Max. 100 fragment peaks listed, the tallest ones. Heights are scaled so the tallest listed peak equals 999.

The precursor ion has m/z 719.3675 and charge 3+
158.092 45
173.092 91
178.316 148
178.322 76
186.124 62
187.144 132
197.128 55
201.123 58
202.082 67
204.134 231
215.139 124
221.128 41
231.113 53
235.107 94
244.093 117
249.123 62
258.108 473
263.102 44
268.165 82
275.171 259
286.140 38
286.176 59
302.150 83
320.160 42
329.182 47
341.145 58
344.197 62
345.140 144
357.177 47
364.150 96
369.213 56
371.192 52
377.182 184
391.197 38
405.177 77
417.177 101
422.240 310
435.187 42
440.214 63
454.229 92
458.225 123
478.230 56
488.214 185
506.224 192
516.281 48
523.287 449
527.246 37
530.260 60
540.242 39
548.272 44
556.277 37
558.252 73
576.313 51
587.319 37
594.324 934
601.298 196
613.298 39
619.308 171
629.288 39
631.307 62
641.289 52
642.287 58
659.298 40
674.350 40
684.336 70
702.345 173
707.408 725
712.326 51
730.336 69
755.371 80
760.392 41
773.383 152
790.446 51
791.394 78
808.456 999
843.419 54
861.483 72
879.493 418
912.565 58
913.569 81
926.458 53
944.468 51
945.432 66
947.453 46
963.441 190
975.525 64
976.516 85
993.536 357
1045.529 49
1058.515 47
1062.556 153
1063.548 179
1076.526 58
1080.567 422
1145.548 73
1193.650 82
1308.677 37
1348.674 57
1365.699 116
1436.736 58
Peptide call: AADFTLTAGDLSNATLATFAGK (high, 99%)
Modified residues: none | Chemical formula: C95H150N24O33 | Monoisotopic mass: 2155.0797 Da | Intensity explained: 82% | Bond coverage: 18 of 21 | Observed mass: 2155.081 Da | Stretches of unproven order: A1-D3, G21-K22
Annotation: y2 (204.134); y3 (275.171); y4 (422.240); y5 (523.287); y6 (594.324); y7 (707.408); y8 (808.456); y9 (879.493); y10 (993.536); y11 (1080.567); y12 (1193.650); y13 (1308.677); y14 (1365.699); y15 (1436.736); b3 (258.108); b4 (405.177); b5 (506.224); b6 (619.308); b8 (791.394); b10 (963.441); b11 (1076.526); y2-H2O (186.124); y6-H2O (576.313); y8-H2O (790.446); y9-H2O (861.483); y10-H2O (975.525); y10-NH3 (976.516); y11-H2O (1062.556); y11-NH3 (1063.548); y14-NH3 (1348.674); y14-H2O^2+ (674.350); y16-H2O^2+ (760.392); b5-H2O (488.214); b6-H2O (601.298); b7-H2O (702.345); b8-H2O (773.383); b10-H2O (945.432); b11-H2O (1058.515); b12-H2O (1145.548); a4 (377.182); a5 (478.230); int. TA (173.092); int. TL-CO (187.144); int. TL-H2O (197.128); int. LS (201.123); int. SN (202.082); int. TL (215.139); int. FT-CO (221.128); int. FT-H2O (231.113); int. DF-CO (235.107); int. AGD (244.093); int. FT (249.123); int. DF (263.102); int. LTA-H2O (268.165); int. GDL (286.140); int. LTA (286.176); int. ATF-H2O (302.150); int. ATF (320.160); int. TAGD (345.140); int. AGDL (357.177); int. DFT (364.150); int. ATFA (391.197); int. ADFT (435.187)

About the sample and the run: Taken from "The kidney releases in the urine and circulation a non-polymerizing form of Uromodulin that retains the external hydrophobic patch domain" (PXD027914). Recorded for this sample: organism: Homo sapiens; method: Orbitrap Fusion Lumos, trypsin digest, EThcD. The protease used was trypsin. The peptide ions were fragmented by HCD.